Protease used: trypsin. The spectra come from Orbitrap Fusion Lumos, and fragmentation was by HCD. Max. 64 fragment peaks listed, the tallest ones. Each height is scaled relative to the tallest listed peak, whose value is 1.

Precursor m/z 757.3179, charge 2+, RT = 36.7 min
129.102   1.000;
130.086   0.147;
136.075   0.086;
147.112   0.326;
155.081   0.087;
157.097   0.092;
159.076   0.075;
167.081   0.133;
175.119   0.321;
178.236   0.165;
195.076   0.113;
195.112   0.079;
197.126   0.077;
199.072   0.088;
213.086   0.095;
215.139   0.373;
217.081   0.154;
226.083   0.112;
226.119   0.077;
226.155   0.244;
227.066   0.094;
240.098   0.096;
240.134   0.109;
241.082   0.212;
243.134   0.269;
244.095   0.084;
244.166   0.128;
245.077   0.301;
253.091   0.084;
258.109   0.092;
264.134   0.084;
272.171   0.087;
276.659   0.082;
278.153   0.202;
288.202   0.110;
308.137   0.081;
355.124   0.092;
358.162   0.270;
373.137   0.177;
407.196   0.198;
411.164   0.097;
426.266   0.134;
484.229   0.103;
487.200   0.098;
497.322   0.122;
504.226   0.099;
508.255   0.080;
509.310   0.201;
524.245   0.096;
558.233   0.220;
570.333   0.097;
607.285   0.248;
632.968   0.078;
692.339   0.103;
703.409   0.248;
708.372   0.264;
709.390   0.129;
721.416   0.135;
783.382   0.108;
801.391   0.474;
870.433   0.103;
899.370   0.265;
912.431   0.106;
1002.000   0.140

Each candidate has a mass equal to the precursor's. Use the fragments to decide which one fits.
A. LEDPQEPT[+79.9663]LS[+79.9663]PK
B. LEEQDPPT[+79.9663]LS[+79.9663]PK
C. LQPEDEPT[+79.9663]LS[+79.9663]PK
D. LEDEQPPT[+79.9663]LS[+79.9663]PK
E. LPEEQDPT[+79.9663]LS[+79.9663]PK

The answer is LEDEQPPT[+79.9663]LS[+79.9663]PK, option D.

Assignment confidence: 0.99
Peak assignments: 129.10: y1-H2O+; 130.09: y1-NH3+; 147.11: y1+; 215.14: a2+; 226.16: y2-H2O+; 243.13: b2+; 244.17: y2+; 355.12: int(DEQ-H2O); 358.16: b3+; 373.14: int(DEQ); 411.16: y3+; 426.27: y4-H3PO4+; 487.20: b4+; 524.25: y4+; 607.29: y5-H3PO4+; 801.39: y7-H3PO4+; 899.37: y7+